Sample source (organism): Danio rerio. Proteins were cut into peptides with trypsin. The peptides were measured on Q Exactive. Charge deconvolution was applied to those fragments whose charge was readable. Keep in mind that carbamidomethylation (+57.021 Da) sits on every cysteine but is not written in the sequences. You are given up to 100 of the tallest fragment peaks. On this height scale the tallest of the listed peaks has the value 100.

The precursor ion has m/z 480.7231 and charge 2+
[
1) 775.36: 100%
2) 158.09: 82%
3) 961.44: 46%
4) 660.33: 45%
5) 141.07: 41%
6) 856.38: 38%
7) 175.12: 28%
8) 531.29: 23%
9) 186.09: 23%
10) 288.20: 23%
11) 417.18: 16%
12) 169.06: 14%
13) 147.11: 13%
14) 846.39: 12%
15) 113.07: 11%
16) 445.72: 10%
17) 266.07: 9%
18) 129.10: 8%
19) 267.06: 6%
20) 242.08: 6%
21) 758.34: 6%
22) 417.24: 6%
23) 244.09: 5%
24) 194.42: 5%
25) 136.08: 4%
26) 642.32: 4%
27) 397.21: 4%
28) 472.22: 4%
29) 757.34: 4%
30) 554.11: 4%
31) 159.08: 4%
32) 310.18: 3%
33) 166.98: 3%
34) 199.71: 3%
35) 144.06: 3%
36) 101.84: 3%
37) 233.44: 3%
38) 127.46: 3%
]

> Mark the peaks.
  175.12 y1
  288.20 y2
  417.24 y3
  531.29 y4
  660.33 y5
  775.36 y6
  846.39 y7
  186.09 b2
  642.32 y5-H2O
  757.34 y6-H2O
  758.34 y6-NH3
  169.06 b2-NH3
  158.09 a2
  244.09 internal EN

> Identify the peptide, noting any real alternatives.
* NADENELR (99%)

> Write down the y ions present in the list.
y1, y2, y3, y4, y5, y6 and y7.